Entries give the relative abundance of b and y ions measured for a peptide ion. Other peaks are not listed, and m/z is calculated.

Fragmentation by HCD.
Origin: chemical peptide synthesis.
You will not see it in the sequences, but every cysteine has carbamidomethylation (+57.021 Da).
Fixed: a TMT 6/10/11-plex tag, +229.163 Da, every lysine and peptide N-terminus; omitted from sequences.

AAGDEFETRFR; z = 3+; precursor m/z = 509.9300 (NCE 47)
175.119 430 y1
239.648 30 y3^2
290.172 310 y4^2
301.207 300 b1
322.187 270 y2
354.693 20 y5^2
372.244 210 b2
428.227 100 y6^2
429.266 270 b3
478.288 10 y3
492.749 110 y7^2
544.293 999 b4
550.262 20 y8^2
578.773 10 y9^2
579.336 20 y4
614.291 50 y10^2
673.335 350 b5
708.379 20 y5
820.404 50 b6
855.447 10 y6
949.446 40 b7

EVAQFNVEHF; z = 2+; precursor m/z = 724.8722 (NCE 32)
166.086 20 y1
303.145 749 y2
359.213 120 b1
432.188 150 y3
458.281 160 b2
529.318 270 b3
531.256 40 y4
642.333 260 b9^2
645.299 30 y5
657.377 639 b4
792.367 30 y6
804.445 370 b5
918.488 879 b6
991.463 20 y8
1017.557 529 b7
1090.532 30 y9
1146.599 999 b8

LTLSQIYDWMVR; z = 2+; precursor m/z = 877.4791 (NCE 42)
175.119 539 y1
274.187 40 y2
343.254 390 b1
405.228 60 y3
444.302 350 b2
557.386 160 b3
591.307 999 y4
644.418 150 b4
706.334 50 y5
772.477 240 b5
869.397 50 y6
885.561 120 b6
982.482 50 y7
1048.624 50 b7
1163.651 210 b8
1197.572 70 y9
1310.656 50 y10
1411.704 80 y11

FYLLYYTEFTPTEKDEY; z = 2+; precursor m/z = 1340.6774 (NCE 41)
377.239 819 b1
540.302 999 b2
653.386 839 b3
766.470 460 b4
783.409 120 y4
912.451 50 y5
929.533 160 b5
1013.499 20 y6
1092.597 50 b6
1110.552 130 y7
1193.644 20 b7
1211.599 20 y8

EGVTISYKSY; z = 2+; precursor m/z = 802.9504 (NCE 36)
359.213 619 b1
416.234 549 b2
515.303 679 b3
616.350 999 b4
626.371 460 y3
668.897 260 b8^2
712.414 150 b9^2
729.434 519 b5
789.434 360 y4
816.466 539 b6
876.466 809 y5
979.530 250 b7
989.551 240 y6
1090.598 470 y7
1246.688 320 y9